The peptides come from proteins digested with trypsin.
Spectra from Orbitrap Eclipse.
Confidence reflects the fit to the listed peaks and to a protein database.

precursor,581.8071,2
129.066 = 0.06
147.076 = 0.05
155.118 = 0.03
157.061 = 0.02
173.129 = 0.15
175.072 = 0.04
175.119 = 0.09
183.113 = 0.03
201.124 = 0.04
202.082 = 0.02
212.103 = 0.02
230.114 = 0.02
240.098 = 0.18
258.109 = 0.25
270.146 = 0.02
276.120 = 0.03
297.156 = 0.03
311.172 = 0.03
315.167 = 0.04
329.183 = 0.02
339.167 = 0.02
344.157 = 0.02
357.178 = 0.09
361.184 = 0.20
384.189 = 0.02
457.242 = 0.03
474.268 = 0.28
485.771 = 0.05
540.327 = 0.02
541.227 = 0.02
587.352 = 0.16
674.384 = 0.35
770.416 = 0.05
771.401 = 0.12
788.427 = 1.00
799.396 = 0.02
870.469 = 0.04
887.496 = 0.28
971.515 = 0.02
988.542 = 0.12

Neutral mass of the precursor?
Using (m/z − 1.00728) × 2, the mass is 1161.600 Da.

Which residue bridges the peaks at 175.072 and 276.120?
That is a gap of 101.048, so it matches threonine (T) (residue mass 101.048).

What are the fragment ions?
y1 = 175.119, y3 = 361.184, y4 = 474.268, y5 = 587.352, y6 = 674.384, y7 = 788.427, y8 = 887.496, y9 = 988.542, b2 = 175.072, b3 = 276.120, y3-NH3 = 344.157, y4-NH3 = 457.242, y6-NH3^2 = 329.183, y7-H2O = 770.416, y7-NH3 = 771.401, y8-NH3 = 870.469, y9-NH3 = 971.515, y9-H2O^2 = 485.771, b2-H2O = 157.061, b3-H2O = 258.109, b4-H2O = 357.178, a2 = 147.076, int(TV-CO) = 173.129, int(TV-H2O) = 183.113, int(TV) = 201.124, int(NS) = 202.082, int(TVN-H2O) = 297.156, int(TVN) = 315.167

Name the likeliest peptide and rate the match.
SSTVNSIIGER 99%

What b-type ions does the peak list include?
b2 and b3.

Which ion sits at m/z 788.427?
At m/z 788.427: y7, corresponding to the last 7 residues (NSIIGER), charge 1+.

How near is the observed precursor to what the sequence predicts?
The expected m/z is 581.8068, making the error +0.6 ppm.

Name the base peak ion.
m/z 788.427, ion y7, the last 7 residues (NSIIGER), charge 1+.